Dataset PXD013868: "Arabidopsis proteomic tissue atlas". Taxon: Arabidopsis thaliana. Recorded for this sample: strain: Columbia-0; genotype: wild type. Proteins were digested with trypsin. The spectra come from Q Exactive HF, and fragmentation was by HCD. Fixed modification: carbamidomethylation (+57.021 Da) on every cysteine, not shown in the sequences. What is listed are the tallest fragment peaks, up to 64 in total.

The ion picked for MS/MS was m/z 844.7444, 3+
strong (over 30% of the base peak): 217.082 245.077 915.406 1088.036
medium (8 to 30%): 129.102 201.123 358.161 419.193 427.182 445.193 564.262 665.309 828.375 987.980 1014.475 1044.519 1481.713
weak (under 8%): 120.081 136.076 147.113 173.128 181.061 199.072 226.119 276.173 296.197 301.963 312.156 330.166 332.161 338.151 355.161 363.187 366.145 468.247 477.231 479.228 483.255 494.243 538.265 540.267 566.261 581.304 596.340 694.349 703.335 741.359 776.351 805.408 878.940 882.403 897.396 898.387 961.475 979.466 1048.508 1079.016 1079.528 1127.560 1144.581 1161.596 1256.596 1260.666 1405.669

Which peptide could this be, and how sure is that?
DEISLW[+31.9898]FKPQELVSYTSNSEK 0.90

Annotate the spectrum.
F immonium 120.081; y1-H2O 129.102; Y immonium 136.076; y1 147.113; IS-CO internal 173.128; IS internal 201.123; a2 217.082; PQ internal 226.119; b2 245.077; FK internal 276.173; a3 330.166; LW[+31.9898] internal 332.161; W[+31.9898]F-CO internal 338.151; PQE internal 355.161; b3 358.161; y3 363.187; W[+31.9898]F internal 366.145; SLW[+31.9898] internal 419.193; b4-H2O 427.182; b4 445.193; PQEL internal 468.247; y4 477.231; LW[+31.9898]F internal 479.228; KPQE internal 483.255; W[+31.9898]FK internal 494.243; b5-H2O 540.267; y5 564.262; SLW[+31.9898]F internal 566.261; y6 665.309; b11++ 703.335; y13++ 741.359; b6 776.351; y14++ 805.408; y7 828.375; y15++ 878.940; y8-H2O 897.396; y8-NH3 898.387; y8 915.406; y16-NH3++ 979.466; y16++ 987.980; y9 1014.475; y17++ 1044.519; y18-NH3++ 1079.528; y18++ 1088.036; y10 1127.560; y19++ 1144.581; y11 1256.596; b11 1405.669; y13 1481.713